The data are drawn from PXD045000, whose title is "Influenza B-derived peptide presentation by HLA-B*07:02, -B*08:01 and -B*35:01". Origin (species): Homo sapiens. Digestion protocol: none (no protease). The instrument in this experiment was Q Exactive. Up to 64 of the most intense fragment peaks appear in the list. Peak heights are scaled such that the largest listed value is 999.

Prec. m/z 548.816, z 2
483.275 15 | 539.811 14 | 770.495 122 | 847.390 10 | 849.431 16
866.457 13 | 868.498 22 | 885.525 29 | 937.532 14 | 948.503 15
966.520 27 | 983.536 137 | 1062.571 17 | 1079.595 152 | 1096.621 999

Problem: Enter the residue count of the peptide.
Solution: Residue count: 9.

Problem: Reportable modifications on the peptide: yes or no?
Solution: No, nothing to report.

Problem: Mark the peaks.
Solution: y6+ at 770.495, y7+ +D at 885.525, b7+ at 866.457, b8++ +V at 483.275, y7-NH3+ at 868.498, b7-NH3+ at 849.431, b8-NH3+ at 948.503, precursor-H2O++ at 539.811, precursor+ at 1096.621

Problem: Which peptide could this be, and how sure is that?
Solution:
1. NPDLRRNVL [99%]

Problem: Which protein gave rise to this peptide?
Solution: Transcription elongation factor A protein 2 (TCEA2, Q15560), residues 201 to 209.

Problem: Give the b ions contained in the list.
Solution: b7 and b8.

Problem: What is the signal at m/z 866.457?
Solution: For m/z 866.457, the assignment is b7+: the first 7 residues (NPDLRRN), charge 1+.

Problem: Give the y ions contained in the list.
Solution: y6 and y7.